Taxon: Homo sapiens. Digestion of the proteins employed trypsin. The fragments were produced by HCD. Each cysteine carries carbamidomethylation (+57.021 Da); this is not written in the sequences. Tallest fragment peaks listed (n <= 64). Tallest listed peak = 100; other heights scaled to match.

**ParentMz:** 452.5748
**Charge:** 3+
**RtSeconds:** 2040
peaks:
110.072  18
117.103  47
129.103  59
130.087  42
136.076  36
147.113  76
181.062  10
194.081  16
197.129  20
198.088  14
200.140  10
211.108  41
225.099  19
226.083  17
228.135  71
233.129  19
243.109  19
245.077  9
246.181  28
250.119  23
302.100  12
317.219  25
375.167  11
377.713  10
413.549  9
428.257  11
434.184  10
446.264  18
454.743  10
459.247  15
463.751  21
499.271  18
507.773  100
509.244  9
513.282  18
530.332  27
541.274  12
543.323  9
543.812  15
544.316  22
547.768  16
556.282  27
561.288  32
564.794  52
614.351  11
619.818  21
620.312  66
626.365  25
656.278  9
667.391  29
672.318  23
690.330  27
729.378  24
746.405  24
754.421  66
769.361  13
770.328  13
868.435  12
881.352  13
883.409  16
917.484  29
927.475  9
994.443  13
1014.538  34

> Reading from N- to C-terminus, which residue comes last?
Lysine, written K.

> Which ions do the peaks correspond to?
mz,ion
110.07,imm. H
129.10,y1-18
130.09,y1-17
136.08,imm. Y
147.11,y1
200.14,a2
211.11,b2-17
225.10,internal SH
228.14,b2
243.11,internal QN
246.18,y2
375.17,internal NPY
377.71,y7^2+
459.25,y8^2+
507.77,y9^2+
530.33,y5
556.28,y10-17^2+
564.79,y10^2+
619.82,y11-18^2+
620.31,y11-17^2+
656.28,internal PYSHGN
667.39,y6
754.42,y7
883.41,b8
917.48,y8
1014.54,y9

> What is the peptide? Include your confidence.
VQNPYSHGNIVK
Estimated confidence: 99%

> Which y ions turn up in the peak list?
y1, y2, y5, y6, y7, y8, y9 and y10.

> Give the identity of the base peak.
Ion y9^2+ is the peak at m/z 507.773: the last 9 residues (PYSHGNIVK), charge 2+.

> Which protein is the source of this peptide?
Palmitoyltransferase ZDHHC9 (ZDHHC9, Q9Y397), residues 270 to 281.